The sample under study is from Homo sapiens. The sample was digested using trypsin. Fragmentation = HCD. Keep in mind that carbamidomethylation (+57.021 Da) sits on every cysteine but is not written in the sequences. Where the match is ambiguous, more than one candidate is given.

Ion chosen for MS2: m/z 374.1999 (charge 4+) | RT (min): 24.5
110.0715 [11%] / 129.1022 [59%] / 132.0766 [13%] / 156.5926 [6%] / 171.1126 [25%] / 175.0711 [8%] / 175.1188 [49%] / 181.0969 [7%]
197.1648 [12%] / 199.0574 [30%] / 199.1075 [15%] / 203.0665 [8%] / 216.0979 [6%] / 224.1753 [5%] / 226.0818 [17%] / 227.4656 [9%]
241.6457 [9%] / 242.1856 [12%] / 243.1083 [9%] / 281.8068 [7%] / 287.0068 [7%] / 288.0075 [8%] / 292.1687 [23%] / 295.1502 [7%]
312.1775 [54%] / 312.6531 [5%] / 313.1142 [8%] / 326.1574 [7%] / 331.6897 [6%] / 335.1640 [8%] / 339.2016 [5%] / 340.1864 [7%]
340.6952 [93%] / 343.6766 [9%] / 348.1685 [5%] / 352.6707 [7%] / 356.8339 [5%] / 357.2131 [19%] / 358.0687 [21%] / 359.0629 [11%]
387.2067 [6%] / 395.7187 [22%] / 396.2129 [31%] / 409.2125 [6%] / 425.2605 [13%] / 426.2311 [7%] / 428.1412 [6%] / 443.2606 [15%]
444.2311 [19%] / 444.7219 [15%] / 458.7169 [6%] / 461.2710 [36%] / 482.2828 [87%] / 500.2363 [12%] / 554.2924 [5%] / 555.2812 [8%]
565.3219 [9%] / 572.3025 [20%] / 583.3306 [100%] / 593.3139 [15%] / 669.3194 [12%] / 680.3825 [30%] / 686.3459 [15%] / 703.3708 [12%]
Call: KIN[+0.9840]SQNQPTGIHR - moderate; else KINSQ[+0.9840]NQPTGIHR - very weak
The doubt is over which residue is modified.
From protein: Inositol polyphosphate 5-phosphatase OCRL (OCRL, Q01968)
Assigned peaks for the first candidate:
583.3306,y5
340.6952,y6^2
482.2828,y4
312.1775,y2
175.1188,y1
396.2129,y7-NH3^2
680.3825,y6
171.1126,internal-GI
292.1687,y5^2
395.7187,y7-H2O^2
572.3025,b5
357.2131,b3
686.3459,b6
199.1075,internal-PT
425.2605,y3
242.1856,b2
669.3194,b6-NH3
110.0715,immonium H
243.1083,internal-QN
227.4656,y6^3
343.6766,b6^2
565.3219,y5-H2O
241.6457,y4^2
335.1640,b6-NH3^2
175.0711,internal-N[+0.9840]S-CO
555.2812,b5-NH3
203.0665,internal-N[+0.9840]S
426.2311,b4-H2O
181.0969,internal-PT-H2O
340.1864,b3-NH3
295.1502,y2-NH3
331.6897,y6-H2O^2
156.5926,y2^2
216.0979,internal-SQ
554.2924,b5-H2O
339.2016,b3-H2O
224.1753,b2-H2O